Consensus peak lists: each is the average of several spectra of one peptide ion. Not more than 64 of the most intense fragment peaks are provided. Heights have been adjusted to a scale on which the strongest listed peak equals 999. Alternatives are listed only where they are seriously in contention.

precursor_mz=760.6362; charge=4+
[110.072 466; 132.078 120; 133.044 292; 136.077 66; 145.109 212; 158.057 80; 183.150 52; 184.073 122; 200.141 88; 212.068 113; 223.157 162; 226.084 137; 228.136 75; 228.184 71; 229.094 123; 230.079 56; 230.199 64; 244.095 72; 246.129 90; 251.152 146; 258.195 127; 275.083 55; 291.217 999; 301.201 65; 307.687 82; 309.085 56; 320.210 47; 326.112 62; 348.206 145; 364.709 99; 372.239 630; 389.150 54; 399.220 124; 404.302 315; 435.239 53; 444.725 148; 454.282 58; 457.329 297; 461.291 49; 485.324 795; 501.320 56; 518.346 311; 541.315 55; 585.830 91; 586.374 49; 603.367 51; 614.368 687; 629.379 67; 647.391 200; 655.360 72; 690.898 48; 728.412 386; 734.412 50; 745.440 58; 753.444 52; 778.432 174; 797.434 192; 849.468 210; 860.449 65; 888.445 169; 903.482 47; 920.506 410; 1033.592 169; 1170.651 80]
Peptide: (itraq4)-INIENC(cam)LDNNNNSPLHIAAMENIK(itraq4) (prob. 99%)
Formula: C122[13C]6H211N37[15N]2O42S2 | Intensity explained: 82%
Assigned peaks:
[110.072 466 imm(H); 132.078 120 ?; 133.044 292 imm(C(cam)); 136.077 66 ?; 145.109 212 whole tag; 158.057 80 ?; 183.150 52 ?; 184.073 122 ?; 200.141 88 int(NI-CO); 212.068 113 ?; 223.157 162 int(LH-CO); 226.084 137 int(EN-H2O); 228.136 75 int(NI); 228.184 71 ?; 229.094 123 int(NN); 230.079 56 int(DN); 230.199 64 a(1); 244.095 72 int(EN); 246.129 90 ?; 251.152 146 int(LH); 258.195 127 b(1); 275.083 55 int(NC(cam)); 291.217 999 y(1); 301.201 65 ?; 307.687 82 ?; 309.085 56 ?; 320.210 47 ?; 326.112 62 ?; 348.206 145 int(PLH); 364.709 99 ?; 372.239 630 b(2); 389.150 54 int(C(cam)LD); 399.220 124 ?; 404.302 315 y(2); 435.239 53 int(SPLH); 444.725 148 ?; 454.282 58 ?; 457.329 297 a(3); 461.291 49 int(PLHI); 485.324 795 b(3); 501.320 56 y(3)-NH3; 518.346 311 y(3); 541.315 55 ?; 585.830 91 y(9)++; 586.374 49 a(4); 603.367 51 int(PLHIAA); 614.368 687 b(4); 629.379 67 y(4)-H2O; 647.391 200 y(4); 655.360 72 ?; 690.898 48 y(11)++; 728.412 386 b(5); 734.412 50 y(12)++; 745.440 58 ?; 753.444 52 ?; 778.432 174 y(5); 797.434 192 ?; 849.468 210 y(6); 860.449 65 a(6); 888.445 169 b(6); 903.482 47 y(7)-NH3; 920.506 410 y(7); 1033.592 169 y(8); 1170.651 80 y(9)]

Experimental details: Sample from Plasmodium falciparum. The spectra were recorded with HCD fragmentation.